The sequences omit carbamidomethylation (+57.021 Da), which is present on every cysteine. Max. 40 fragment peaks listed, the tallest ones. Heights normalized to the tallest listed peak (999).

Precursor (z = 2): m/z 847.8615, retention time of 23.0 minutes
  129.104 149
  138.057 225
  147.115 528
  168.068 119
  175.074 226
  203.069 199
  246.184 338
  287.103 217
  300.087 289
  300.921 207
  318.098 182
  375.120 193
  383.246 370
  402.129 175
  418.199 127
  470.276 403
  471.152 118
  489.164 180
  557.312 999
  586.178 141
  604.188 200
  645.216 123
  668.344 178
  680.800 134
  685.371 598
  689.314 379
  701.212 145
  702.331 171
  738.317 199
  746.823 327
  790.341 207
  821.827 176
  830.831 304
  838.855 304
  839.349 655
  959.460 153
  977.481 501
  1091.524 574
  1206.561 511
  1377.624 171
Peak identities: 147.115: y1 +K, 246.184: y2 +V, 383.246: y3 +H, 470.276: y4 +S, 557.312: y5 +S, 685.371: y6 +Q, 977.481: y8 +EY, 1091.524: y9 +N, 1206.561: y10 +D, 1377.624: y12 +GN, 689.314: y12^2+, 746.823: y13^2+ +D, 790.341: y14^2+ +S, 203.069: b2 +DS, 318.098: b3 +D, 375.120: b4 +G, 489.164: b5 +N, 604.188: b6 +D, 129.104: y1-18, 668.344: y6-17, 680.800: y12-17^2+, 738.317: y13-17^2+, 300.087: b3-18, 471.152: b5-18, 586.178: b6-18, 701.212: b7-17, 175.074: a2, 838.855: parent-18^2+, 839.349: parent-17^2+, 287.103: internal DGN, 402.129: internal DGND
Call: DSDGNDNEYQSSHVK - high, 99%
Mods: none | Chemical formula: C67H99N21O31 | Error: +15.8 ppm | Backbone bonds with an ion: 13 of 14 | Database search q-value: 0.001 | Source protein: YopX protein domain-containing protein (RAK27_17645, A0AAW9KEC1) | Protein positions: 121-135 | Organism: Carnobacterium maltaromaticum | Cleavage: one end was not made by the enzyme | Order not fixed by the main ion series: E8-Y9

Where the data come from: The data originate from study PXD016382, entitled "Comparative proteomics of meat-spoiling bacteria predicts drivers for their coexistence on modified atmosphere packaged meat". Sample conditions: material: bacterial cells; medium: meat simulation medium; time: exponential growth phase. Proteins were cut into peptides with trypsin. Instrument: Q Exactive HF-X (fragmentation by HCD).